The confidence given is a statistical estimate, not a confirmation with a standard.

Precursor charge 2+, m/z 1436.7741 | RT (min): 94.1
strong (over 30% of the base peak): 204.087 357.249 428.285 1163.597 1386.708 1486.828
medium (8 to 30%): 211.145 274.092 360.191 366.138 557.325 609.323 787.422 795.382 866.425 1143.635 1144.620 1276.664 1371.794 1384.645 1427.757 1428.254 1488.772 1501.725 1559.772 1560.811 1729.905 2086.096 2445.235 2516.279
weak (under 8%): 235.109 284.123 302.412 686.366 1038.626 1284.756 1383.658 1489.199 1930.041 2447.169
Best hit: (ac)-SVLGQLGITKVFSNGADLSGVTEEAPLK
Confidence: 30%
Alternative assignments: none
Fragment assignments:
1486.828: b14
1386.708: y14
357.249: y3
428.285: y4
2516.279: b25
1143.635: y11
1428.254: prec-NH3²⁺
1729.905: b17
787.422: y7
2445.235: b24
1427.757: prec-H2O²⁺
557.325: y5
211.145: PL internal
2086.096: b21
1930.041: b19
235.109: FS internal
686.366: y6

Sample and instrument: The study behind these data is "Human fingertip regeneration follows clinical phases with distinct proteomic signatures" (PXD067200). Sample from Homo sapiens. Peptides were generated by digestion with trypsin. Instrument used: Q Exactive HF.